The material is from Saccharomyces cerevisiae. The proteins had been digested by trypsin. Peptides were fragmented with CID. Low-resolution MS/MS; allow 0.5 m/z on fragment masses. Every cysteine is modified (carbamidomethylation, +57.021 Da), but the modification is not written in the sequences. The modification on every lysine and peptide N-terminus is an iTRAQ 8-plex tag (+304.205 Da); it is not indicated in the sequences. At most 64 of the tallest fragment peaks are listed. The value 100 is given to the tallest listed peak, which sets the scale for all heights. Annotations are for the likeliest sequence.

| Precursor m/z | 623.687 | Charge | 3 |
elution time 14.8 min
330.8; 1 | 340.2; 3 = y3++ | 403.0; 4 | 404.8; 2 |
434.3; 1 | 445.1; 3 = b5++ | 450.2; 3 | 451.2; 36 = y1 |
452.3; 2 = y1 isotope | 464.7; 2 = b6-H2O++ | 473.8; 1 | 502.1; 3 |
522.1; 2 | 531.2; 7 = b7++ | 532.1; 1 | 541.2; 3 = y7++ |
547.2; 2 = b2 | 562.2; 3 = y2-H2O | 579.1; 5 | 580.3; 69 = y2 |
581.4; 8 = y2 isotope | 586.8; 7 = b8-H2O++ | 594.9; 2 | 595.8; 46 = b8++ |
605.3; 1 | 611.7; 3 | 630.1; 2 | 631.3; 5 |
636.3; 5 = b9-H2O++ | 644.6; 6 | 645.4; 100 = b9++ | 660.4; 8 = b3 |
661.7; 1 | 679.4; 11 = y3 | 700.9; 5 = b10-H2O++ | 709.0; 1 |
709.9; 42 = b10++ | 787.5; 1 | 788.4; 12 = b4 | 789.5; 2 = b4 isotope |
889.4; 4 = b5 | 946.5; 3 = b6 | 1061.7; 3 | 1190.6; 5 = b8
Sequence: EIIQTGDEVEK 99%
Elemental formula: C67[13C]14H137N19[15N]2O28
Monoisotopic mass: 1868.0352 Da
Bond coverage: 9 of 10
Protein: Homoserine dehydrogenase (HOM6, P31116)
Position in protein: 158-168
Organism: Saccharomyces cerevisiae
Residues the ladder does not order: E1-I2